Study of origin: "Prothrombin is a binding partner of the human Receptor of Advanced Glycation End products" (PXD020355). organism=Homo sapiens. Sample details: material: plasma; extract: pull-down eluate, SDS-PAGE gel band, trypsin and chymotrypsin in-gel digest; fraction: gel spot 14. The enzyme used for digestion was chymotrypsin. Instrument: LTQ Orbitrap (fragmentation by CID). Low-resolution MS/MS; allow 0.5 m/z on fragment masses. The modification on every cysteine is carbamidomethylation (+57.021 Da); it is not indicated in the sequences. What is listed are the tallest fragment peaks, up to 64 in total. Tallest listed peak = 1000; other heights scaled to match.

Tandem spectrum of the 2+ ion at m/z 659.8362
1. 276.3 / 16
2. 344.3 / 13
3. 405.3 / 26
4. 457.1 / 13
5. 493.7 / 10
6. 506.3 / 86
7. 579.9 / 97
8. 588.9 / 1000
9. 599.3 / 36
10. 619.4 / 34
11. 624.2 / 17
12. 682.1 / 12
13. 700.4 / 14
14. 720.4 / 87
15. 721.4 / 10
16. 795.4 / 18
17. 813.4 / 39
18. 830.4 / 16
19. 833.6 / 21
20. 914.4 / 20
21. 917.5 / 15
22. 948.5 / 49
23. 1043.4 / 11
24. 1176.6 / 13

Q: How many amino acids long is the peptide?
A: The peptide is 12 residues long.

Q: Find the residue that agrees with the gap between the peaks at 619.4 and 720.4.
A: Gap: 101.0 | Match: threonine (T) | Residue mass: 101.0

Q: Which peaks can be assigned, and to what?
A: 276.3 y2, 405.3 y3, 506.3 y4, 579.9 y10-H2O^2+, 588.9 y10^2+, 599.3 b6, 619.4 y5, 700.4 b7, 720.4 y6, 721.4 y6 13C, 795.4 b8-H2O, 813.4 b8, 833.6 y7, 914.4 b9, 948.5 y8

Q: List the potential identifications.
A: AAPMDITLTETR (99%)

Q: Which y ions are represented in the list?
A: y2, y3, y4, y5, y6, y7, y8 and y10.

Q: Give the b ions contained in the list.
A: b6, b7, b8 and b9.

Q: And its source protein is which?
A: C4b-binding protein alpha chain (C4BPA, P04003), residues 59 to 70.